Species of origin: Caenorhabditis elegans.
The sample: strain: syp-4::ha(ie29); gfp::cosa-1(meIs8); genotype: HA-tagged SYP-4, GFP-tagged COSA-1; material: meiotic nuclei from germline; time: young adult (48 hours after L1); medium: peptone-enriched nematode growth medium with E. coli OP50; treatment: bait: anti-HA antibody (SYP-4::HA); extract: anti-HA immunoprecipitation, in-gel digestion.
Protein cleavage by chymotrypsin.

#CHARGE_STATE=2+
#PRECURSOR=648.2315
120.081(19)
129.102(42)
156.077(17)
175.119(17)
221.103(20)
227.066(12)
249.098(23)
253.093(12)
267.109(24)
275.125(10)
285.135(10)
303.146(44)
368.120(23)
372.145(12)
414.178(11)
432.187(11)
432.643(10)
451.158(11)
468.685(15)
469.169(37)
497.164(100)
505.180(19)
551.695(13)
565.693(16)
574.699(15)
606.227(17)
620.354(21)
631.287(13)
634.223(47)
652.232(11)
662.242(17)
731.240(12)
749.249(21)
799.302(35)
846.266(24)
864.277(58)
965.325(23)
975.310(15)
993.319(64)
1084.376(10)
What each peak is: y2 +HF (303.146); y3 +E (432.187); y5 +DD (662.242); y6 +H (799.302); y7^2 +H (468.685); b4 (497.164); b5 +H (634.223); b6 +D (749.249); b7 +D (864.277); b7^2 (432.643); b8 +E (993.319); b9^2 +H (565.693); y2-H2O (285.135); y3-H2O (414.178); b2-H2O (227.066); b6-H2O (731.240); b7-H2O (846.266); b8-H2O (975.310); a4 (469.169); a5 (606.227); a8 (965.325); internal EH-H2O (249.098); internal DH (253.093); internal EH (267.109); internal HH (275.125); internal DDH (368.120); internal DDHH (505.180); imm(F) (120.081)
Rank 1: [Acetyl]-SDDHHDDEHF
Posterior probability: 99%
Monoisotopic mass: 1294.4487 Da
Share of listed intensity explained: 78%
Backbone bonds with an ion: 7 of 9
Taxon: Caenorhabditis elegans